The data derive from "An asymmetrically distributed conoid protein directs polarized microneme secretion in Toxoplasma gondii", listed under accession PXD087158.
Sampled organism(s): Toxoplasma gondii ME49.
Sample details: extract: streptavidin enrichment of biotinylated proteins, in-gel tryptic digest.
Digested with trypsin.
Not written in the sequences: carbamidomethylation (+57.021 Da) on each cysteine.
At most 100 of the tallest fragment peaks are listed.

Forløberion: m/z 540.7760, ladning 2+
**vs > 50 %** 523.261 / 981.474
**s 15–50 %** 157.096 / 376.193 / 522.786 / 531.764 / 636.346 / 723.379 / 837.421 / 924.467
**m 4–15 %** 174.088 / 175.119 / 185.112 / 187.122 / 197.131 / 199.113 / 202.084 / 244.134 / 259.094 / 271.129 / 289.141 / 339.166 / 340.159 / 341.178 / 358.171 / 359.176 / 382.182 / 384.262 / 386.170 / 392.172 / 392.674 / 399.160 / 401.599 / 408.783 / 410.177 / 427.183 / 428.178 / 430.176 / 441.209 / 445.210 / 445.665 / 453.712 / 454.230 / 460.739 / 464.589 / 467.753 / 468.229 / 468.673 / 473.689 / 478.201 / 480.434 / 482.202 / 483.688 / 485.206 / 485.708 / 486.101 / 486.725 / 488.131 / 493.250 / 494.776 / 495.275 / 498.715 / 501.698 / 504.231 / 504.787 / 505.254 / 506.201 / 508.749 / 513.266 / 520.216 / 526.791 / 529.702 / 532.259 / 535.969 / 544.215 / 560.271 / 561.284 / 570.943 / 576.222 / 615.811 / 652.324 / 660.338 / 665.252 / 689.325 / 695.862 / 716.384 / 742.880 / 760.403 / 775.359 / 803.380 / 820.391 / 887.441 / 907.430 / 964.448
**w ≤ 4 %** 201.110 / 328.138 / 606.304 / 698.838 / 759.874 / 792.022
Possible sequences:
1. VGSNSIFSNR: very high, 99%
Modified residues: none
Formula: C45H73N15O16
Mass error: +1.4 ppm
Intensity explained: 45%
Species: Toxoplasma gondii
Order not shown by the fragments: S8-N9
Identified fragments: b2 157.096; internal SN-28 174.088; y1 175.119; internal SN 202.084; b4-18 340.159; b4 358.171; y3 376.193; b5-17 428.178; b5 445.210; y4-18 505.254; y4 523.261; precursor-18(2+) 531.764; precursor-17(2+) 532.259; y5 636.346; y6 723.379; b8-17 775.359; y7-17 820.391; y7 837.421; y8-17 907.430; y9-17 964.448; y9 981.474